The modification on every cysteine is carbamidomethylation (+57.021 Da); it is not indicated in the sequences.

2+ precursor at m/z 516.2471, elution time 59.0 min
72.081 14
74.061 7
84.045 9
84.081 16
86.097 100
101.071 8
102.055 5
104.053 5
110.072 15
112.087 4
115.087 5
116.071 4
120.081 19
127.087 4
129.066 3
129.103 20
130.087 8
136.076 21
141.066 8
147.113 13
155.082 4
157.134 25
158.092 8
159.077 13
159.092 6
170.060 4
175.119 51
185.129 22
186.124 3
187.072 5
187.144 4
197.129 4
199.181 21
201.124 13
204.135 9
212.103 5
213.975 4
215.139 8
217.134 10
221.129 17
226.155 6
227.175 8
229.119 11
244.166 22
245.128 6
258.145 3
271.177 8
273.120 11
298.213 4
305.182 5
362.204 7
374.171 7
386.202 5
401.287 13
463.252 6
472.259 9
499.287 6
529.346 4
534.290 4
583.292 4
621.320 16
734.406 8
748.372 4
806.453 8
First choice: GEPFEPMPK
Assignment confidence: strong, 90%
Chemical formula: C47H70N10O14S
Calculated mass: 1030.4794 Da
Precursor error: +0.3 ppm
Bond coverage: 5 of 8
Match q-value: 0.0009
Protein: Thymidine kinase (tdk, P65230)
Position in protein: 122-130
Protein's organism: Staphylococcus aureus
Order not shown by the fragments: G1-E2, F4-E5, P6-M7
Fragment ions:
* 244.17 = y2
* 129.10 = y1-H2O
* 120.08 = Imm-F
* 84.08 = Imm-K-NH3
* 159.08 = a2
* 147.11 = y1
* 84.05 = Imm-E-H2O
* 472.26 = y4
* 130.09 = y1-NH3
* 226.16 = y2-H2O
* 102.06 = Imm-E
* 104.05 = Imm-M
* 187.07 = b2
* 583.29 = y5-H2O
* 748.37 = y6
Likely interfering peptide: ALIISATGTGK (2+), giving b2 185.13, y2 204.14, b3 298.21, y3 305.18, y4 362.20, y5 463.25, y6 534.29, y7 621.32, y8 734.41

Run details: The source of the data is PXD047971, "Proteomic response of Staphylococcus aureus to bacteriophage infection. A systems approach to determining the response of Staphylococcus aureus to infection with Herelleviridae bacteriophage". This sample is of Staphylococcus aureus origin. Conditions of this sample: strain: SA191REV (sequence type 239); material: cells; medium: LB. Protease used: trypsin. MS instrument: Q Exactive HF.